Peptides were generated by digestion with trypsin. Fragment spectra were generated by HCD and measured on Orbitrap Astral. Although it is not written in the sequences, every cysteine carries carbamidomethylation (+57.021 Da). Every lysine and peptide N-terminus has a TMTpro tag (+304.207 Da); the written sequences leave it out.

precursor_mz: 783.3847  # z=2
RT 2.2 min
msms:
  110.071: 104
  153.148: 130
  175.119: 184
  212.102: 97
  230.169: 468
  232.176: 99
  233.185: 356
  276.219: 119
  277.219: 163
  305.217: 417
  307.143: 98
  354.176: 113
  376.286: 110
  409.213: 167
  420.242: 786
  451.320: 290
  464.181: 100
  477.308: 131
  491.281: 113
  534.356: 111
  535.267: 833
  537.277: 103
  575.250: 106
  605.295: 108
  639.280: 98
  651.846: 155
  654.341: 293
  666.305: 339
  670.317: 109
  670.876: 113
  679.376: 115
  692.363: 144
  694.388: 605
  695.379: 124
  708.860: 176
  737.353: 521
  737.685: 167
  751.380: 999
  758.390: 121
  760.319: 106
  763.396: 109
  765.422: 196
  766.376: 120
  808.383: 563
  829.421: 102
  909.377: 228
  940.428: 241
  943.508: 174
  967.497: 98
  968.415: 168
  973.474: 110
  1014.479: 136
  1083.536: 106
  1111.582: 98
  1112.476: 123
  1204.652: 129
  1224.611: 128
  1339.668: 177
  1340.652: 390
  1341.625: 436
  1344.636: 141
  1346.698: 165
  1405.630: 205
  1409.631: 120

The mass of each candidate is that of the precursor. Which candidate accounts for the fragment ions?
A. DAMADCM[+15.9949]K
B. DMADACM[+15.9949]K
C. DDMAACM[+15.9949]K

Candidate C. Matches (b and y ions) = 6 for A, 7 for B and 9 for C.

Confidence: almost certain, 99%
Interpreted peaks: 305.217 [cleaved tag], 420.242 [b1+], 451.320 [y1+], 534.356 [y2-CH4SO+], 535.267 [b2+], 666.305 [b3+], 694.388 [y3-CH4SO+], 737.353 [b4+], 751.380 [parent-CH4SO++], 758.390 [y3+], 765.422 [y4-CH4SO+], 808.383 [b5+], 829.421 [y4+], 967.497 [y6-CH4SO+], 968.415 [b6+], 1014.479 [y6-NH3+]